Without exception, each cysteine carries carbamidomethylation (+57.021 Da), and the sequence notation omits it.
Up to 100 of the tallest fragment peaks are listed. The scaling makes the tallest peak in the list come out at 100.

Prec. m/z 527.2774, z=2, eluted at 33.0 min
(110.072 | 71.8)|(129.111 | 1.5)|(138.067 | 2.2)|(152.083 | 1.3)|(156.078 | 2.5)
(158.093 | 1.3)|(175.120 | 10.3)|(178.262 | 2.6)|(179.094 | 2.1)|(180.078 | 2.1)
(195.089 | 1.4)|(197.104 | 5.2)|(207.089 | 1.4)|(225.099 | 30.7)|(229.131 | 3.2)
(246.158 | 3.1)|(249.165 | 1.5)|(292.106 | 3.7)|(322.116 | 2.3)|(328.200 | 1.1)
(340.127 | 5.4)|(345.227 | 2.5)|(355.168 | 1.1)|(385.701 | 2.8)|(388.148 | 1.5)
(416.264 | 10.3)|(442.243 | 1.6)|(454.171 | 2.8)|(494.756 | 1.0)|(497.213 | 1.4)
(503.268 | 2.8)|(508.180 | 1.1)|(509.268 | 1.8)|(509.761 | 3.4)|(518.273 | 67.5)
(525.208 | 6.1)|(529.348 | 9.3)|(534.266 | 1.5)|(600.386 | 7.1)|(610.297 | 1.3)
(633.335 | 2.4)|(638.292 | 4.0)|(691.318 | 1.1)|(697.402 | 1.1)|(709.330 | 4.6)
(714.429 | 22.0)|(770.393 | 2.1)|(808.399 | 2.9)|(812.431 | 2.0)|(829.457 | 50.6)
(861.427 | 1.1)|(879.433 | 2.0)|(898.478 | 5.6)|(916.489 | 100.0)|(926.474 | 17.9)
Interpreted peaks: [(110.072, "H immonium"), (158.093, "y1-NH3"), (175.120, "y1"), (197.104, "a2"), (207.089, "b2-H2O"), (225.099, "b2"), (229.131, "y2-NH3"), (246.158, "y2"), (322.116, "b3-H2O"), (328.200, "y3-NH3"), (340.127, "b3"), (345.227, "y3"), (355.168, "b7 2+"), (388.148, "internal SDNA"), (416.264, "y4"), (454.171, "b4"), (497.213, "a5"), (508.180, "b5-NH3"), (518.273, "parent-H2O 2+"), (525.208, "b5"), (529.348, "y5"), (600.386, "y6"), (610.297, "a6"), (638.292, "b6"), (691.318, "b7-H2O"), (697.402, "y7-NH3"), (709.330, "b7"), (714.429, "y7"), (808.399, "b8"), (812.431, "y8-NH3"), (829.457, "y8"), (861.427, "b9-H2O"), (879.433, "b9"), (898.478, "y9-H2O"), (916.489, "y9")]
Potential peptides:
  HSDNAIAVAR (99%)
Modified residues: none | Chemical formula: C43H72N16O15 | Error: +3.7 ppm | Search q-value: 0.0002 | Protein match: Probable O-acetylhomoserine sulfhydrylase protein (RHE_CH01577, Q2K9V7) | Organism: Rhizobium etli

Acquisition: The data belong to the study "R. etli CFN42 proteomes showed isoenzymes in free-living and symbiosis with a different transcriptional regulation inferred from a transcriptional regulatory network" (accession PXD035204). Organism: Rhizobium etli CFN 42. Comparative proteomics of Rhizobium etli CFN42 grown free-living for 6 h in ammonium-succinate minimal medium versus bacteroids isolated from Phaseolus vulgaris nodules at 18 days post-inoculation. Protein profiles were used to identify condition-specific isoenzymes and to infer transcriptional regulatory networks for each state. Sample details: strain: CFN42; material: bacteroids from root nodules; setting: symbiosis with Phaseolus vulgaris; time: 18 days post-inoculation. Digestion enzyme: trypsin. Fragment spectra were generated by HCD and measured on LTQ.